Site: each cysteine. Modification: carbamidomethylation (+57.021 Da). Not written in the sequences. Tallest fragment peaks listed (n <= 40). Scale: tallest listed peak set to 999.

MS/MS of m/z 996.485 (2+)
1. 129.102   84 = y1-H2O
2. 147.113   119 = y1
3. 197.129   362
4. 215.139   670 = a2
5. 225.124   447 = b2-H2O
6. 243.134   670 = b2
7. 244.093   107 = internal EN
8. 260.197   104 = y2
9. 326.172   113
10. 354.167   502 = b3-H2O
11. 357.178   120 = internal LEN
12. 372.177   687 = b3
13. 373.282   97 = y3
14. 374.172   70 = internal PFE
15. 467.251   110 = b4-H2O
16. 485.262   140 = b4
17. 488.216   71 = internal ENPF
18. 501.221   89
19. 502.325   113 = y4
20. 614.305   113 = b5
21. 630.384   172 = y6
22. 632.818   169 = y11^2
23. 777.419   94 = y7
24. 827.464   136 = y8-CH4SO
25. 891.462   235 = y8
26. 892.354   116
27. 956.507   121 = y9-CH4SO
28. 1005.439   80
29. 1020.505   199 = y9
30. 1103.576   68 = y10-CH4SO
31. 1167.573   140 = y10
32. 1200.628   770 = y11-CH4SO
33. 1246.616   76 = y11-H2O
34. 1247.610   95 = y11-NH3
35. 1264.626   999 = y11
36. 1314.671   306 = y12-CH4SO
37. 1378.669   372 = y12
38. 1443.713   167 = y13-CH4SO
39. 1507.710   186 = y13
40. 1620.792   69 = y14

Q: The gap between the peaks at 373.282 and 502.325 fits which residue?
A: The step is 129.043; glutamine (Q) with deamidation has residue mass 129.043 and matches it.

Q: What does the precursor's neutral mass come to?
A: It comes to 1990.955 Da, via (m/z − 1.00728) × 2.

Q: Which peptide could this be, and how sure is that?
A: EIELENPFENM[Oxidation]GAQ[Deamidated]LLK, 0.99